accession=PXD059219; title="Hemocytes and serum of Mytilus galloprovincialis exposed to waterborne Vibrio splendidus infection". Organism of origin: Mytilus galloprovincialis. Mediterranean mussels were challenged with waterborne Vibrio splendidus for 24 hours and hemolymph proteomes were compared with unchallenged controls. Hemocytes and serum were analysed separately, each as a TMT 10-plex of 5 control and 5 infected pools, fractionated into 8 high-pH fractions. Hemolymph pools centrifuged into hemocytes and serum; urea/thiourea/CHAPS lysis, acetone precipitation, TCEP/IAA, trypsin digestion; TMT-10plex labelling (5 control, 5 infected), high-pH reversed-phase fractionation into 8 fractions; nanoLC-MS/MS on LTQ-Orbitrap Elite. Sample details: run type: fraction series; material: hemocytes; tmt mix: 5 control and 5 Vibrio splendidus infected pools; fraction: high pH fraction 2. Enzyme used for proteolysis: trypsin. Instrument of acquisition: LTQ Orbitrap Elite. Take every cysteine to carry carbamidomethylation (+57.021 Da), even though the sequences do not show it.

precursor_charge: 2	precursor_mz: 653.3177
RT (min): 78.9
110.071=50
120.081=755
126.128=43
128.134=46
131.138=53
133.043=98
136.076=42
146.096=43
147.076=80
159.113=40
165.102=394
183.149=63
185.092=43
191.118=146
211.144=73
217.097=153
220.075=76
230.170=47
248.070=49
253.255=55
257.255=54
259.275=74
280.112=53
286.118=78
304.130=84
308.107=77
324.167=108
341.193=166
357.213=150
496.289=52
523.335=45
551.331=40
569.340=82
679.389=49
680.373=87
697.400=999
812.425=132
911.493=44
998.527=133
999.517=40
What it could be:
  FCSVDPSRPLQ | confident, 99%
Error: +1.9 ppm
Intensity explained: 66%
Protein match: Link domain-containing protein (MGAL_10B058414, A0A8B6BRW7)
Residues: 927-937
Protein's organism: Mytilus galloprovincialis
Termini: one end was not made by the enzyme
Residues whose order the peaks leave open: F1-C2, P6-R8, P9-L10
Matched peaks:
120.08 → imm. F
133.04 → imm. C(cam)
147.08 → y1
183.15 → internal-PL-CO
185.09 → internal-PS
211.14 → internal-PL
220.08 → internal-CS-CO
248.07 → internal-CS
280.11 → a2
308.11 → b2
341.19 → internal-PSR
357.21 → y3
496.29 → y4-NH3
551.33 → internal-PSRPL
679.39 → y6-H2O
680.37 → y6-NH3
697.40 → y6
812.43 → y7
911.49 → y8
998.53 → y9